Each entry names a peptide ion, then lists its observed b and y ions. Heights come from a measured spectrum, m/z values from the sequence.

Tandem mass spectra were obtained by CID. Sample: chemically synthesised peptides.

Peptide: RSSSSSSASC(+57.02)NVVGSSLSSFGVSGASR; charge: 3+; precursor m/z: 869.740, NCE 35
1653.7496 / 2.7 (b_17)
1453.6335 / 2.7 (b_15)
1397.7019 / 10.8 (y_15)
1366.6016 / 5.4 (b_14)
1309.5801 / 13.5 (b_13)
1298.6335 / 21.6 (y_14)
1241.6121 / 8.1 (y_13)
1217.0510 / 13.5 (b_26²⁺)
1210.5117 / 16.2 (b_12)
1182.5403 / 13.5 (y_25²⁺)
1173.5349 / 35.1 (b_25²⁺)
1154.5801 / 18.9 (y_12)
1139.0242 / 5.4 (y_24²⁺)
1138.0164 / 18.9 (b_24²⁺)
1111.4432 / 5.4 (b_11)
1109.5056 / 100.0 (b_23²⁺)
1095.5082 / 5.4 (y_23²⁺)
1067.5480 / 83.8 (y_11)
1065.9896 / 94.6 (b_22²⁺)
1051.9922 / 13.5 (y_22²⁺)
1016.4554 / 29.7 (b_21²⁺)
1008.4762 / 8.1 (y_21²⁺)
997.4003 / 5.4 (b_10)
987.9447 / 27.0 (b_20²⁺)
964.9601 / 5.4 (y_20²⁺)
954.4639 / 72.9 (y_10)
929.4416 / 5.4 (y_19²⁺)
914.4105 / 18.9 (b_19²⁺)
885.9256 / 2.7 (y_18²⁺)
837.3697 / 21.6 (b_9)
827.3785 / 40.6 (b_17²⁺)
805.9103 / 16.2 (y_17²⁺)
780.3999 / 43.2 (y_8)
770.8364 / 10.8 (b_16²⁺)
750.3376 / 8.1 (b_8)
748.8888 / 8.1 (y_16²⁺)
727.3204 / 8.1 (b_15²⁺)
699.3546 / 13.5 (y_15²⁺)
683.8044 / 5.4 (b_14²⁺)
679.3005 / 5.4 (b_7)
655.2937 / 21.6 (b_13²⁺)
649.8204 / 2.7 (y_14²⁺)
633.3315 / 83.8 (y_7)
621.3097 / 5.4 (y_13²⁺)
605.7595 / 37.8 (b_12²⁺)
592.2686 / 5.4 (b_6)
577.7936 / 13.5 (y_12²⁺)
576.3100 / 24.3 (y_6)
556.2253 / 5.4 (b_11²⁺)
534.2776 / 5.4 (y_11²⁺)
505.2365 / 2.7 (b_5)
477.2416 / 70.3 (y_5)
390.2096 / 37.8 (y_4)
333.1881 / 2.7 (y_3)
262.1510 / 5.4 (y_2)

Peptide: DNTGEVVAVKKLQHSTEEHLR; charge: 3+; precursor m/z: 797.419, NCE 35
1382.7638 / 2.0 (b_13)
1377.7234 / 3.0 (y_11)
1254.7052 / 2.0 (b_12)
1249.6284 / 6.0 (y_10)
1141.6212 / 3.0 (b_11)
1138.1113 / 2.0 (y_20²⁺)
1136.5443 / 7.0 (y_9)
1108.5690 / 8.0 (b_20²⁺)
1081.0898 / 33.0 (y_19²⁺)
1052.0269 / 2.0 (b_19²⁺)
1030.5660 / 74.0 (y_18²⁺)
1013.5262 / 1.0 (b_10)
1008.4857 / 19.0 (y_8)
1002.0552 / 24.0 (y_17²⁺)
983.4974 / 7.0 (b_18²⁺)
937.5340 / 75.0 (y_16²⁺)
918.9761 / 6.0 (b_17²⁺)
887.9998 / 100.0 (y_15²⁺)
885.4312 / 3.0 (b_9)
871.4268 / 25.0 (y_7)
854.4548 / 4.0 (b_16²⁺)
838.4656 / 74.0 (y_14²⁺)
803.9310 / 6.0 (b_15²⁺)
802.9470 / 13.0 (y_13²⁺)
786.3629 / 15.0 (b_8)
784.3948 / 9.0 (y_6)
760.4150 / 16.0 (b_14²⁺)
753.4128 / 65.0 (y_12²⁺)
715.3257 / 27.0 (b_7)
691.8856 / 2.0 (b_13²⁺)
689.3653 / 12.0 (y_11²⁺)
683.3471 / 7.0 (y_5)
627.8563 / 1.0 (b_12²⁺)
625.3178 / 16.0 (y_10²⁺)
616.2573 / 6.0 (b_6)
571.3142 / 2.0 (b_11²⁺)
568.7758 / 1.0 (y_9²⁺)
554.3045 / 10.0 (y_4)
517.1889 / 5.0 (b_5)
504.7465 / 8.0 (y_8²⁺)
436.2170 / 1.0 (y_7²⁺)
425.2619 / 7.0 (y_3)
331.1248 / 2.0 (b_3)
288.2030 / 2.0 (y_2)
230.0771 / 1.0 (b_2)

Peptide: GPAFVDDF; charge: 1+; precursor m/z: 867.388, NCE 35
810.3668 / 18.0 (y_7)
713.3141 / 5.0 (y_6)
702.3093 / 100.0 (b_7)
642.2770 / 48.0 (y_5)
587.2824 / 47.0 (b_6)
495.2086 / 13.0 (y_4)
472.2554 / 76.0 (b_5)
396.1401 / 5.0 (y_3)
373.1870 / 33.0 (b_4)
281.1132 / 2.0 (y_2)

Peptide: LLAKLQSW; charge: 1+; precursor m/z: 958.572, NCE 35
845.4880 / 3.0 (y_7)
754.4822 / 100.0 (b_7)
732.4039 / 52.0 (y_6)
667.4501 / 87.0 (b_6)
661.3668 / 36.0 (y_5)
539.3915 / 71.0 (b_5)
533.2719 / 4.0 (y_4)
426.3075 / 29.0 (b_4)
298.2125 / 4.0 (b_3)

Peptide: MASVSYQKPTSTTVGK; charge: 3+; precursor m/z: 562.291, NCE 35
790.4305 / 6.0 (y_8)
777.4121 / 49.0 (y_15²⁺)
741.8936 / 100.0 (y_14²⁺)
741.3689 / 1.0 (b_14²⁺)
698.3776 / 7.0 (y_13²⁺)
648.8433 / 44.0 (y_12²⁺)
605.3273 / 6.0 (y_11²⁺)
523.7957 / 2.0 (y_10²⁺)
459.7664 / 2.0 (y_9²⁺)
395.7189 / 4.0 (y_8²⁺)
290.1169 / 2.0 (b_3)
203.0849 / 5.0 (b_2)

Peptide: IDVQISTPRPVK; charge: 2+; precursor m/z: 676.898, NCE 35
1206.6841 / 8.0 (b_11)
1124.6786 / 3.0 (y_10)
1025.6102 / 14.0 (y_9)
1010.5629 / 8.0 (b_9)
897.5516 / 52.0 (y_8)
784.4676 / 100.0 (y_7)
757.4091 / 2.0 (b_7)
697.4355 / 22.0 (y_6)
656.3614 / 11.0 (b_6)
620.3564 / 16.0 (y_11²⁺)
603.8457 / 4.0 (b_11²⁺)
596.3879 / 40.0 (y_5)
569.3293 / 21.0 (b_5)
562.8430 / 90.0 (y_10²⁺)
554.3115 / 5.0 (b_10²⁺)
513.3087 / 11.0 (y_9²⁺)
499.3351 / 3.0 (y_4)
456.2453 / 16.0 (b_4)
449.2794 / 2.0 (y_8²⁺)
343.2340 / 11.0 (y_3)
328.1867 / 6.0 (b_3)
229.1183 / 4.0 (b_2)

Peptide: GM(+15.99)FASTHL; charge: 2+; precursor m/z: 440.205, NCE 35
748.3083 / 4.0 (b_7)
675.3461 / 100.0 (y_6)
611.2494 / 1.0 (b_6)
528.2776 / 45.0 (y_5)
510.2017 / 5.0 (b_5)
457.2405 / 34.0 (y_4)
423.1697 / 27.0 (b_4)
411.6944 / 25.0 (y_7²⁺)
374.6578 / 9.0 (b_7²⁺)
370.2085 / 8.0 (y_3)
352.1326 / 23.0 (b_3)
338.1767 / 1.0 (y_6²⁺)
269.1608 / 4.0 (y_2)
205.0641 / 39.0 (b_2)

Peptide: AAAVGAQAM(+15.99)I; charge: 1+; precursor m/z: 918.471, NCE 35
787.3767 / 100.0 (b_9)
776.3971 / 35.0 (y_8)
705.3600 / 44.0 (y_7)
640.3413 / 64.0 (b_8)
606.2916 / 30.0 (y_6)
569.3042 / 22.0 (b_7)
549.2701 / 11.0 (y_5)
478.2330 / 21.0 (y_4)
441.2456 / 5.0 (b_6)
370.2085 / 4.0 (b_5)
350.1744 / 4.0 (y_3)
313.1870 / 2.0 (b_4)
279.1373 / 1.0 (y_2)

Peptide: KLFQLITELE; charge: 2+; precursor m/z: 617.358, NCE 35
1086.6558 / 49.0 (b_9)
992.5299 / 4.0 (y_8)
973.5717 / 59.0 (b_8)
845.4615 / 15.0 (y_7)
844.5291 / 21.0 (b_7)
743.4814 / 100.0 (b_6)
717.4029 / 10.0 (y_6)
630.3973 / 16.0 (b_5)
604.3188 / 12.0 (y_5)
543.8315 / 54.0 (b_9²⁺)
517.3133 / 9.0 (b_4)
491.2348 / 60.0 (y_4)
487.2895 / 14.0 (b_8²⁺)
390.1871 / 7.0 (y_3)
389.2547 / 8.0 (b_3)
372.2444 / 4.0 (b_6²⁺)
261.1445 / 24.0 (y_2)
242.1863 / 2.0 (b_2)

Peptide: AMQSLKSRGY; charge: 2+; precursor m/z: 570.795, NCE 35
959.5091 / 6.4 (b_9)
938.5054 / 26.9 (y_8)
810.4468 / 89.7 (y_7)
746.3865 / 3.8 (b_7)
723.4148 / 33.3 (y_6)
659.3545 / 1.3 (b_6)
610.3307 / 100.0 (y_5)
535.2766 / 35.9 (y_9²⁺)
531.2595 / 14.1 (b_5)
482.2358 / 96.1 (y_4)
480.2582 / 80.8 (b_9²⁺)
469.7563 / 50.0 (y_8²⁺)
451.7475 / 44.9 (b_8²⁺)
418.1755 / 14.1 (b_4)
405.7271 / 11.5 (y_7²⁺)
395.2037 / 17.9 (y_3)
331.1435 / 9.0 (b_3)
305.6690 / 2.6 (y_5²⁺)
203.0849 / 7.7 (b_2)
182.0812 / 15.4 (y_1)

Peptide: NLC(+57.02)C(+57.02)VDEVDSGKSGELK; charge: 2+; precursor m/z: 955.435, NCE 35
1682.7360 / 3.2 (y_15)
1650.6735 / 6.5 (b_15)
1522.7053 / 19.4 (y_14)
1464.6094 / 6.5 (b_13)
1377.5773 / 12.9 (b_12)
1362.6747 / 12.9 (y_13)
1263.6063 / 61.3 (y_12)
1249.4824 / 3.2 (b_11)
1192.4609 / 6.5 (b_10)
1148.5793 / 32.3 (y_11)
1105.4288 / 22.6 (b_9)
1019.5367 / 22.6 (y_10)
990.4019 / 16.1 (b_8)
920.4683 / 100.0 (y_9)
898.4137 / 12.9 (y_16²⁺)
891.3335 / 61.3 (b_7)
882.3824 / 9.7 (b_16²⁺)
841.8716 / 80.7 (y_15²⁺)
805.4414 / 96.8 (y_8)
762.2909 / 9.7 (b_6)
761.3190 / 12.9 (b_14²⁺)
718.4094 / 19.4 (y_7)
689.2923 / 6.5 (b_12²⁺)
661.3879 / 6.5 (y_6)
647.2640 / 12.9 (b_5)
632.3068 / 6.5 (y_12²⁺)
548.1956 / 9.7 (b_4)
533.2930 / 22.6 (y_5)
510.2720 / 3.2 (y_10²⁺)
446.2609 / 9.7 (y_4)
388.1649 / 9.7 (b_3)

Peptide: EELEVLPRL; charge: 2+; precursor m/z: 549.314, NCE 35
966.5255 / 5.0 (b_8)
839.5349 / 10.0 (y_7)
810.4244 / 4.0 (b_7)
726.4509 / 14.0 (y_6)
713.3716 / 14.0 (b_6)
600.2875 / 10.0 (b_5)
597.4083 / 34.0 (y_5)
501.2191 / 9.0 (b_4)
498.3398 / 78.0 (y_4)
484.7924 / 16.0 (y_8²⁺)
483.7664 / 100.0 (b_8²⁺)
420.2711 / 8.0 (y_7²⁺)
385.2558 / 69.0 (y_3)
372.1765 / 4.0 (b_3)
363.7291 / 2.0 (y_6²⁺)
288.2030 / 9.0 (y_2)
259.0925 / 5.0 (b_2)
249.6736 / 6.0 (y_4²⁺)

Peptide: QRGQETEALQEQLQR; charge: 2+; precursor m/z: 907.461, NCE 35
1529.7554 / 66.7 (y_13)
1270.6022 / 50.0 (b_11)
1215.6328 / 100.0 (y_10)
1114.5851 / 16.7 (y_9)
985.5425 / 100.0 (y_8)
900.4170 / 66.7 (b_8)
843.4319 / 66.7 (y_14²⁺)
829.3799 / 50.0 (b_7)
801.4213 / 33.3 (y_6)
673.3628 / 16.7 (y_5)
599.2896 / 33.3 (b_5)
544.3202 / 66.7 (y_4)

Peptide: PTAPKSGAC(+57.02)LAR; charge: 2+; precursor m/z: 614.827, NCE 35
1131.5939 / 3.0 (y_11)
1054.5350 / 5.0 (b_11)
1030.5463 / 10.0 (y_10)
983.4979 / 3.0 (b_10)
959.5091 / 100.0 (y_9)
870.4138 / 2.0 (b_9)
862.4564 / 10.0 (y_8)
734.3614 / 46.0 (y_7)
710.3832 / 1.0 (b_8)
647.3293 / 19.0 (y_6)
639.3461 / 2.0 (b_7)
590.3079 / 5.0 (y_5)
582.3246 / 8.0 (b_6)
566.3006 / 32.0 (y_11²⁺)
519.2708 / 5.0 (y_4)
515.7767 / 47.0 (y_10²⁺)
495.2926 / 8.0 (b_5)
480.2582 / 62.0 (y_9²⁺)
435.7105 / 1.0 (b_9²⁺)
431.7318 / 15.0 (y_8²⁺)
367.1976 / 3.0 (b_4)
359.2401 / 2.0 (y_3)
324.1683 / 1.0 (y_6²⁺)
270.1448 / 10.0 (b_3)
246.1561 / 2.0 (y_2)
199.1077 / 7.0 (b_2)